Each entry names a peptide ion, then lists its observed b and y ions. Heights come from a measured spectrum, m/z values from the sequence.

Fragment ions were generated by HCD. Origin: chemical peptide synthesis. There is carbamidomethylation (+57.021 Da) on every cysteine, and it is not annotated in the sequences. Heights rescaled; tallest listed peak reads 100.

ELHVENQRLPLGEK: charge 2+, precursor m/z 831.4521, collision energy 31
```text
147.113	8 y(1)+
276.155	3 y(2)+
333.177	24 y(3)+
380.193	78 b(3)+
446.261	3 y(4)+
479.261	17 b(4)+
503.757	3 b(8)++
543.314	37 y(5)+
560.299	6 b(9)++
608.304	11 b(5)+
608.825	5 b(10)++
641.859	6 y(11)++
656.398	8 y(6)+
665.367	5 b(11)++
693.878	9 b(12)++
710.389	100 y(12)++
722.347	5 b(6)+
758.399	29 b(13)++
766.931	21 y(13)++
812.499	10 y(7)+
850.405	2 b(7)+
940.557	7 y(8)+
1006.506	13 b(8)+
1054.600	24 y(9)+
1119.591	21 b(9)+
1183.643	58 y(10)+
1282.711	49 y(11)+
1329.727	9 b(11)+
1386.749	3 b(12)+
1419.770	5 y(12)+
1515.791	4 b(13)+
```

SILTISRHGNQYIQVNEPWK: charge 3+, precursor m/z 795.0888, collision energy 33
```text
147.113	20 y(1)+
201.123	100 b(2)+
314.207	21 b(3)+
333.192	18 y(2)+
415.255	17 b(4)+
430.245	97 y(3)+
483.280	3 b(9)++
540.301	12 b(10)++
559.287	11 y(4)+
604.331	32 b(11)++
673.330	32 y(5)+
685.862	32 b(12)++
742.404	12 b(13)++
771.472	11 b(7)+
772.399	27 y(6)+
806.434	20 b(14)++
855.968	5 b(15)++
884.948	8 y(14)++
900.457	41 y(7)+
908.531	8 b(8)+
912.989	3 b(16)++
928.464	53 y(15)++
977.511	9 b(17)++
985.006	39 y(16)++
1013.541	35 y(8)+
1035.529	88 y(17)++
1092.071	74 y(18)++
1176.605	11 y(9)+
```

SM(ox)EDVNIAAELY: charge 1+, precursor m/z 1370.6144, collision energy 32
```text
182.081	2 y(1)+
235.075	41 b(2)+
295.165	4 y(2)+
364.117	29 b(3)+
479.144	100 b(4)+
578.213	48 b(5)+
692.256	35 b(6)+
805.340	48 b(7)+
876.377	15 b(8)+
947.414	9 b(9)+
1076.456	7 b(10)+
```

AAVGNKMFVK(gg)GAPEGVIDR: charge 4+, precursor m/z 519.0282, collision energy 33
```text
143.081	31 b(2)+
175.119	33 y(1)+
202.119	5 y(3)++
242.150	7 b(3)+
251.653	4 y(4)++
290.146	19 y(2)+
393.211	47 y(7)++
403.230	75 y(3)+
502.298	11 y(4)+
541.309	5 b(6)+
559.320	78 y(5)+
578.309	13 y(10)++
609.327	4 b(11)++
611.321	5 y(16)+++
627.844	5 y(11)++
672.350	8 b(7)+
688.362	29 y(6)+
785.415	100 y(7)+
786.404	40 b(15)++
819.418	7 b(8)+
856.452	10 y(8)+
913.474	29 y(9)+
916.478	6 y(16)++
918.487	6 b(9)+
```